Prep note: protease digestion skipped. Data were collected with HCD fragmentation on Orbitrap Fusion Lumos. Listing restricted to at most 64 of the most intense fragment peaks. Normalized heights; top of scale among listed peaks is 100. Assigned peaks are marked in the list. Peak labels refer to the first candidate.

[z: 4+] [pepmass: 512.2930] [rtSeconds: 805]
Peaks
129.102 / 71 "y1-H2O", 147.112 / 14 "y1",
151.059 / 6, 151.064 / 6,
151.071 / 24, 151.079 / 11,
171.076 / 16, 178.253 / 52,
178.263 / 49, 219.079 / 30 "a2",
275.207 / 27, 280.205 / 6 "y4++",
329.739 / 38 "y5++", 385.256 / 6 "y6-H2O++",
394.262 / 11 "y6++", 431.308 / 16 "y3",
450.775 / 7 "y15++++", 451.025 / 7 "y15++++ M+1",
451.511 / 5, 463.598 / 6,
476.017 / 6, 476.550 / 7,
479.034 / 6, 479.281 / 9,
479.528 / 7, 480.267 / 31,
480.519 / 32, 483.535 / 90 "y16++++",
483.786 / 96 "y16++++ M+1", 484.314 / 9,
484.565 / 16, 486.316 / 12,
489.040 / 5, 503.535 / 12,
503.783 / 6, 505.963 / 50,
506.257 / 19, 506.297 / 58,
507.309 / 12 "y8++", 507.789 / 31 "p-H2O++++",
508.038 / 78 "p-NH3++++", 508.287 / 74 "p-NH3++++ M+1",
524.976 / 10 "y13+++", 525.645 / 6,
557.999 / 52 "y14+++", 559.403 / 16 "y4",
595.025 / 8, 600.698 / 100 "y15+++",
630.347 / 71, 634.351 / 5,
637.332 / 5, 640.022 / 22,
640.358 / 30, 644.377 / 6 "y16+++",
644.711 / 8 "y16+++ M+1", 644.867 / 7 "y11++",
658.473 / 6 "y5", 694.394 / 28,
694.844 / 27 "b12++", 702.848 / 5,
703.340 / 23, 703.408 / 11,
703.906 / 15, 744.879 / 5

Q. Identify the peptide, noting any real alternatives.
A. DMKVRKSSTPEEVKKRK (confidence 99%)